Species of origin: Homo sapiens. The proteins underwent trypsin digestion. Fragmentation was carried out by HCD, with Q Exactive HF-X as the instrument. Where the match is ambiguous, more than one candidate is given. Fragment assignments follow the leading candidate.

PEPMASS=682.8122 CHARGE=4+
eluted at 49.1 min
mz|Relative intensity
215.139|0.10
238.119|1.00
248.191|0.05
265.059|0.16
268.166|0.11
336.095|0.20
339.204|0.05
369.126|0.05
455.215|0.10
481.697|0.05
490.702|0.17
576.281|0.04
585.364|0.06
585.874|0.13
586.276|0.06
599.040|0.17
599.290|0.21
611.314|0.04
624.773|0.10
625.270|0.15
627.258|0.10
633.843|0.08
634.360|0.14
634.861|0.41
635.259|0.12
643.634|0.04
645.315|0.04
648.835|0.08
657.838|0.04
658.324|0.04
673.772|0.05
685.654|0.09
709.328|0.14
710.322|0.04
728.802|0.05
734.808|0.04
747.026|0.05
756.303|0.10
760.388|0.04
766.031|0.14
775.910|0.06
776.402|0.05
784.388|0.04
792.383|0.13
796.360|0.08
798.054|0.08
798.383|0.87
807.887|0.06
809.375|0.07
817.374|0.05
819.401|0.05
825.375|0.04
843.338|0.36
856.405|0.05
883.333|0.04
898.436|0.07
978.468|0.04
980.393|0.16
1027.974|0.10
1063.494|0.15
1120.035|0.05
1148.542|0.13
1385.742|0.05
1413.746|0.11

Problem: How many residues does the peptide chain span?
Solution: Residues: 26.

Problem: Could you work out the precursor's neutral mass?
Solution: Taking the proton mass 1.00728 off the m/z and then multiplying by 4 gives 2727.220 Da.

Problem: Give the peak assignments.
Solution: 455.215 y3+; 627.258 y5+; 756.303 y6+; 843.338 y7+; 980.393 y8+; 490.702 y8++; 817.374 y15++; 898.436 y16++; 599.290 y16+++; 1027.974 y19++; 685.654 y19+++; 1063.494 y20++; 709.328 y20+++; 1120.035 y21++; 747.026 y21+++; 1148.542 y22++; 766.031 y22+++; 798.383 y23+++; 599.040 y23++++; 265.059 b2+; 336.095 b3+; 645.315 b13++; 825.375 b17++; 658.324 b20+++; 481.697 y8-H2O++; 238.119 b3-H3PO4+; 776.402 b17-H3PO4++; 978.468 b20-NH3++; 268.166 internal PGL; 339.204 internal APGL

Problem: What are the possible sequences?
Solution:
  S[Phospho]PAPGLASGDR[Label:13C(6)]PPSVSSVHSEGDC[Carbamidomethyl]NR[Label:13C(6)] - confident